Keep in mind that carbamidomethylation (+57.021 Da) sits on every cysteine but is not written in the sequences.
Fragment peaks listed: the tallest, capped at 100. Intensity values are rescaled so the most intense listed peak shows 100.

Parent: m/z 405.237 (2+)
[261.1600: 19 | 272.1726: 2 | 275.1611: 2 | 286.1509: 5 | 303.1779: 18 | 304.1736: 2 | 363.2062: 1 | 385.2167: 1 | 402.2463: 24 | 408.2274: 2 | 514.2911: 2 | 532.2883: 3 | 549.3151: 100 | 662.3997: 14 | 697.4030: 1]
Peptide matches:
#1 FLFVGAR (prob. 0.99)
Explained intensity: 96%
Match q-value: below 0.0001
Protein: Calcineurin-like phosphoesterase domain-containing protein (MXAN_4186, Q1D4R2)
Residues: 30-36
Protein's organism: Myxococcus xanthus
Labelled peaks: 261.1600 is b2, 275.1611 is y5++, 286.1509 is y3-NH3, 303.1779 is y3, 385.2167 is y4-NH3, 402.2463 is y4, 408.2274 is b3, 532.2883 is y5-NH3, 549.3151 is y5, 662.3997 is y6

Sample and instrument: Taxonomy: Myxococcus xanthus DK 1622. Sample conditions: strain: DK1622 background; material: cells. The sample was digested using trypsin. Acquired on Orbitrap Exploris 480 with HCD.